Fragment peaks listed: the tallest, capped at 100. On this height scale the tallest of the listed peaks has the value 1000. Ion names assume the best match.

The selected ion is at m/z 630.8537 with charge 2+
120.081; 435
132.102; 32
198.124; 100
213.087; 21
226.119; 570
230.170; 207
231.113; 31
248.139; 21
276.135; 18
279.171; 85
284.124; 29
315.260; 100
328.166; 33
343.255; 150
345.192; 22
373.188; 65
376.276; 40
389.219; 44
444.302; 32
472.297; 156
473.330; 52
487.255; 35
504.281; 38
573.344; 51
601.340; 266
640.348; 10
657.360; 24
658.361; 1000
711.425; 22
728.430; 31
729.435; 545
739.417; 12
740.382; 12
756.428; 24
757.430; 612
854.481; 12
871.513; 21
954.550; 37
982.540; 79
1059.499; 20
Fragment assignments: 658.361 (b4); 757.430 (b5); 226.119 (PQ internal); 729.435 (a5); 120.081 (imm F); 601.340 (b3); 230.170 (tag ion); 472.297 (b2); 343.255 (b1); 198.124 (PQ-CO internal); 315.260 (a1); 279.171 (y2); 982.540 (b7); 373.188 (PQF internal); 573.344 (a3); 389.219 (y3-H2O); 504.281 (y4); 954.550 (a7); 487.255 (y4-NH3); 444.302 (a2); 132.102 (y1); 248.139 (QF-CO internal); 276.135 (QF internal); 854.481 (b6); 739.417 (b5-H2O); 640.348 (b4-H2O)
Top hit: (+229.16)-IEEGVPQFL - almost certain, 99%
Mods: a TMT 6/10/11-plex tag on the N-terminus; Elemental formula: C56[13C]4H94N11[15N]O17; Monoisotopic mass: 1259.6964 Da; Mass error: -2.9 ppm; Bonds covered: 8 of 8; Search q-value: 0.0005; Species: Homo sapiens; Measured neutral mass: 1259.693 Da; Specificity: one end was not made by the enzyme; Order not fixed by the main ion series: none

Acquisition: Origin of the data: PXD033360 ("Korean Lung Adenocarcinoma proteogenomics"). Species sampled: Homo sapiens. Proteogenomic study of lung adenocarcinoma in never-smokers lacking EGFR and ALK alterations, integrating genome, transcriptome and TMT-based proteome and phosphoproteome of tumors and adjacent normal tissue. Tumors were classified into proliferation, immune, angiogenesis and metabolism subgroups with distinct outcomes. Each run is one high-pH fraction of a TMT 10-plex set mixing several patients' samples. Experimental condition: material: lung tissue; clinical group: never-smoker lung adenocarcinoma without EGFR or ALK alteration; extract: tryptic peptides, high-pH reversed-phase fraction, global proteome; fraction: 8. The peptides result from digestion with trypsin. The instrument was Q Exactive, and the fragmentation method was HCD.